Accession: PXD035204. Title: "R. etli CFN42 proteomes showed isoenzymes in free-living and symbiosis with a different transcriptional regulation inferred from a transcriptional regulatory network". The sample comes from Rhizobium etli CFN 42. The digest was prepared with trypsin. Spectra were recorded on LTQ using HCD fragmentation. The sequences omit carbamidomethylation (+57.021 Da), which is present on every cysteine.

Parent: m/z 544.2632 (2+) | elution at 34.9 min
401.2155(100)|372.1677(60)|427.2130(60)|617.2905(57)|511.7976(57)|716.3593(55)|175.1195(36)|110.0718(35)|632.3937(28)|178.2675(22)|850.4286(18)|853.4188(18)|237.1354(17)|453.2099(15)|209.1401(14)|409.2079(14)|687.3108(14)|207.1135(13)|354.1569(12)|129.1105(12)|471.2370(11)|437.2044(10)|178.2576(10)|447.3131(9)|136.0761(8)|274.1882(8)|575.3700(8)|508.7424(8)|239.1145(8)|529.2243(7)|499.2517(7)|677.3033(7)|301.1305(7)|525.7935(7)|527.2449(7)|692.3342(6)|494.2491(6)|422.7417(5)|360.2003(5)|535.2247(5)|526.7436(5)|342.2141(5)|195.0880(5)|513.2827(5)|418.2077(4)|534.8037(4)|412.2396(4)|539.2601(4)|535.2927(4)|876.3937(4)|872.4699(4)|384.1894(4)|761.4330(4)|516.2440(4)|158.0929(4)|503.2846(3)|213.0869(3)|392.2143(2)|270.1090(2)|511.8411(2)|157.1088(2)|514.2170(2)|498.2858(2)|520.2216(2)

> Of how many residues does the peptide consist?
It contains 9 residues.

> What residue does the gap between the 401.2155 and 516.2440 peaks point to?
The gap is 115.0285, which matches aspartate (D), residue mass 115.0269.

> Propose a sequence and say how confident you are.
AYHVTDPER, probability 0.99

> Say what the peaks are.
[(175.1195, "y1"), (401.2155, "y3"), (516.2440, "y4"), (617.2905, "y5"), (716.3593, "y6"), (853.4188, "y7"), (427.2130, "y7 2+"), (508.7424, "y8 2+"), (372.1677, "b3"), (471.2370, "b4"), (687.3108, "b6"), (157.1088, "y1-H2O"), (158.0929, "y1-NH3"), (384.1894, "y3-NH3"), (418.2077, "y7-H2O 2+"), (354.1569, "b3-H2O"), (207.1135, "a2"), (209.1401, "int. HV-CO"), (213.0869, "int. DP"), (237.1354, "int. HV"), (301.1305, "int. YH"), (453.2099, "int. HVTD"), (110.0718, "immonium H"), (136.0761, "immonium Y")]

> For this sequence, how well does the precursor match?
Compared with the calculated m/z (544.2620), the error amounts to +2.2 ppm.

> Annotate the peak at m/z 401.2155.
The peak at m/z 401.2155 comes from y3, that is, the last 3 residues (PER), charge 1+.

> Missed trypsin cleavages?
The peptide contains none.